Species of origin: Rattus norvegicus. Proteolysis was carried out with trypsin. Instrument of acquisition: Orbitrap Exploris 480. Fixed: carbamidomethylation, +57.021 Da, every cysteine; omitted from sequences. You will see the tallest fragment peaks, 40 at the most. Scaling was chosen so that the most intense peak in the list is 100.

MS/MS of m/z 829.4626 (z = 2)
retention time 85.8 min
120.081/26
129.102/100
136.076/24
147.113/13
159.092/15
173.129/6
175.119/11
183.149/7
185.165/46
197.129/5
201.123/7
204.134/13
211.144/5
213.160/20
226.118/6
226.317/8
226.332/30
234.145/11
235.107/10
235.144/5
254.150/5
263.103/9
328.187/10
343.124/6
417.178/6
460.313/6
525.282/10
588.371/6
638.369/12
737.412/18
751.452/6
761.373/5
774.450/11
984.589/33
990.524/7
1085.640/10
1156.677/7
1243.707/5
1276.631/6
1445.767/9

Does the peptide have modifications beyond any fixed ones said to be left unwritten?
No modification to report.

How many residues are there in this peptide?
Number of residues: 15.

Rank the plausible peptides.
#1 LVDSSATPIWQLISK (0.99)

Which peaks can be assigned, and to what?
{"129.10": "y(1)-H2O", "147.11": "y(1)", "159.09": "W immonium", "185.17": "a(2)", "213.16": "b(2)", "234.15": "y(2)", "328.19": "b(3)", "460.31": "y(4)", "525.28": "PIWQ internal", "588.37": "y(5)", "638.37": "PIWQL internal", "751.45": "PIWQLI internal", "774.45": "y(6)", "984.59": "y(8)", "1085.64": "y(9)", "1156.68": "y(10)", "1243.71": "y(11)", "1445.77": "y(13)"}

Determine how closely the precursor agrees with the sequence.
Theoretical m/z = 829.4616, thus error = +1.2 ppm.